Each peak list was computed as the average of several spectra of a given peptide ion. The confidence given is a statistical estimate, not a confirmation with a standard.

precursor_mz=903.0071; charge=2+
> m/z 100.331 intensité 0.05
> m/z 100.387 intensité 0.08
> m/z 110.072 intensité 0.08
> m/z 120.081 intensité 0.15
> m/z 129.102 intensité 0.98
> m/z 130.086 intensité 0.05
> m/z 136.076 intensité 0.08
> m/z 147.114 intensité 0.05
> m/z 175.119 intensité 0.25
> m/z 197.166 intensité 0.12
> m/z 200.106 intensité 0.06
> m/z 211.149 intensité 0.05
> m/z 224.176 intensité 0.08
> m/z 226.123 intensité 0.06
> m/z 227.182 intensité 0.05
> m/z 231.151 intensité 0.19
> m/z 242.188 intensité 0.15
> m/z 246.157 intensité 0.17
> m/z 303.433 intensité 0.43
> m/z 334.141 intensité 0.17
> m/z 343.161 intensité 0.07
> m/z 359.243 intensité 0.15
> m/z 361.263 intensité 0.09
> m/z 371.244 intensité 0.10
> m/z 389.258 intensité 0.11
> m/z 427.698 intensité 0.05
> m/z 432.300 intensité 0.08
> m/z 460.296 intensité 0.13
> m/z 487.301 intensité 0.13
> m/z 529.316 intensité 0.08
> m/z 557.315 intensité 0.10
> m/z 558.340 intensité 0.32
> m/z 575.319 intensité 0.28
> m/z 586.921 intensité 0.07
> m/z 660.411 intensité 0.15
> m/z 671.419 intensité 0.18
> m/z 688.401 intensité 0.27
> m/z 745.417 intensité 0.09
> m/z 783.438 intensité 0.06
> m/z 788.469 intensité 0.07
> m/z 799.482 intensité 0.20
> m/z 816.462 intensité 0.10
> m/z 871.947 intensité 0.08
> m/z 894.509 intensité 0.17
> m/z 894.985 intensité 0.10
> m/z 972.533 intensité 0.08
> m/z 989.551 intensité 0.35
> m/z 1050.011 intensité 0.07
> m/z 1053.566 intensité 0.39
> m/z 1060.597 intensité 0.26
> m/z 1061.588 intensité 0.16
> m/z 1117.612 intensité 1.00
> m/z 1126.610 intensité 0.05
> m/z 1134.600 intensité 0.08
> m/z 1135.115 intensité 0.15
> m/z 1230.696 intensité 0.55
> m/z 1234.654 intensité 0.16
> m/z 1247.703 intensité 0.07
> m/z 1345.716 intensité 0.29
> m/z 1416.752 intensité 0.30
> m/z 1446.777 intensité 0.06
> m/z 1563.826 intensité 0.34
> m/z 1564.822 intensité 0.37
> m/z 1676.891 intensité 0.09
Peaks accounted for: y(1) +R 175.119, y(2) +A 246.157, y(3) +L 359.243, y(4) +Q 487.301, y(5) +A 558.340, y(6) +I 671.419, y(7) +Q 799.482, y(8) +W[Trp->Kynurenin] 989.551, y(9) +A 1060.597, y(10) +G 1117.612, y(11) +L 1230.696, y(12) +D 1345.716, y(13) +A 1416.752, y(14) +F 1563.826, y(15) +I 1676.891, b(2) +KI 242.188, b(3) +F 389.258, b(4) +A 460.296, b(5) +D 575.319, b(6) +L 688.401, b(7) +G 745.417, b(8) +A 816.462, b(10) +W[Trp->Kynurenin]Q 1134.600, b(11) +I 1247.703, b(13) +AQ 1446.777, y(8)-NH3 972.533, b(2)-H2O 224.176, b(3)-H2O 371.244, b(5)-H2O 557.315, a(3) 361.263, a(4) 432.300, a(6) 660.411, a(8) 788.469, parent-NH3++ 894.509, internal-AQ 200.106, internal-FAD 334.141, imm(F) 120.081, y(9) isotope 1061.588, y(14) isotope 1564.822
Interpretation: KIFADLGAW[Trp->Kynurenin]QIAQLAR (confidence 99%)
Mods: oxidation to kynurenine on W9; Molecular formula: C83H133N23O22; Theoretical neutral mass: 1803.9996 Da; Share of listed intensity explained: 68%; Protein: Acetyl-coenzyme A carboxylase carboxyl transferase subunit alpha (accA, P0ABD5); Location: 53-68; Organism: Escherichia coli; Order taken from the database: none

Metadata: Sample source (organism): Escherichia coli. Ion dissociation was performed by HCD.